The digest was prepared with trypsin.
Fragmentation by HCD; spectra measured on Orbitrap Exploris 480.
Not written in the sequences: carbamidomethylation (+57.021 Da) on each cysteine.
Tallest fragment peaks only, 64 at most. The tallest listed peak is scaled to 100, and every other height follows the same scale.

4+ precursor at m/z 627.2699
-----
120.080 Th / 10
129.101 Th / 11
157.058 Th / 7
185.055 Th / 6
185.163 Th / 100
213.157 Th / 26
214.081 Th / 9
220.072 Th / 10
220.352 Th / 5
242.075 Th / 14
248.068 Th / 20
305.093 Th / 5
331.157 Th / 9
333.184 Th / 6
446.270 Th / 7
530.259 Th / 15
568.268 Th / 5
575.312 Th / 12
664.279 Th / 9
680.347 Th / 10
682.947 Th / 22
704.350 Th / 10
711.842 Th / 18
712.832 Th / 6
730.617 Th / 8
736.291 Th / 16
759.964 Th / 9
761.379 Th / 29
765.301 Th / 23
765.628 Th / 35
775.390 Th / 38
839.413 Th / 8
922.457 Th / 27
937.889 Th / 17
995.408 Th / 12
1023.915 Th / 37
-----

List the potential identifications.
VISCGN(+0.98)GGSHCDAMHFAEELTGR (firm, 98%)

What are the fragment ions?
a2	185.16
y7	775.39
y19 2+	1023.92
y21 3+ M+1	765.63
y8	922.46
b2	213.16
y21 3+	765.30
y19 3+	682.95
internal SC	248.07
y17 2+	937.89
y20 3+	736.29
y9 2+	530.26
y18 2+	995.41
y5	575.31
internal SC-CO	220.07
y6	704.35
immonium F	120.08
y4	446.27
y3	333.18

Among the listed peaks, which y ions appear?
y3, y4, y5, y6, y7, y8, y9, y17, y18, y19, y20 and y21.